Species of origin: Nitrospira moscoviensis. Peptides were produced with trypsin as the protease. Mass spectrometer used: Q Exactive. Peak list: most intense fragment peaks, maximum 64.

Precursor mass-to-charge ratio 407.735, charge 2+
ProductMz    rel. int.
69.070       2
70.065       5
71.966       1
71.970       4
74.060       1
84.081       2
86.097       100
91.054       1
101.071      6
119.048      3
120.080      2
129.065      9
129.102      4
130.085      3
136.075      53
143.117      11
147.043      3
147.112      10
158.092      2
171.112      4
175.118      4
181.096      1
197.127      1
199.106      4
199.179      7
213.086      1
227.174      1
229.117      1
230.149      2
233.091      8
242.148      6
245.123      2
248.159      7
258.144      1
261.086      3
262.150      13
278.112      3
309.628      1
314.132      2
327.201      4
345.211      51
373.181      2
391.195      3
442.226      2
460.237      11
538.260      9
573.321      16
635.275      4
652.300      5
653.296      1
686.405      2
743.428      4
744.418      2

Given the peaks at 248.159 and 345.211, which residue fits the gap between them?
The match is proline (P): gap 97.052, residue mass 97.053.

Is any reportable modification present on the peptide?
No modifications to list.

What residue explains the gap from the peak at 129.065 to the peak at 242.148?
Taking the difference yields 113.083, in agreement with leucine or isoleucine (L/I), residue mass 113.084.

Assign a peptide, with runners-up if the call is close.
AGIIDPTK 99%

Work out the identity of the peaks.
70.07 -> immonium P, 74.06 -> immonium T, 84.08 -> immonium K-17, 86.10 -> immonium L/I, 101.07 -> a2, 129.07 -> b2, 129.10 -> y1-18, 130.09 -> y1-17, 143.12 -> int. GI-28, 147.11 -> y1, 171.11 -> int. GI, 181.10 -> int. PT-18, 199.11 -> int. PT, 199.18 -> int. II-28, 213.09 -> int. DP, 227.17 -> int. II, 229.12 -> int. ID, 230.15 -> y2-18, 242.15 -> b3, 248.16 -> y2, 314.13 -> int. DPT, 327.20 -> y3-18, 345.21 -> y3, 442.23 -> y4-18, 460.24 -> y4, 573.32 -> y5, 686.41 -> y6, 743.43 -> y7

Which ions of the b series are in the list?
b2 and b3.

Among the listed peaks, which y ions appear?
y1, y2, y3, y4, y5, y6 and y7.

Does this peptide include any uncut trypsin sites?
The peptide contains none.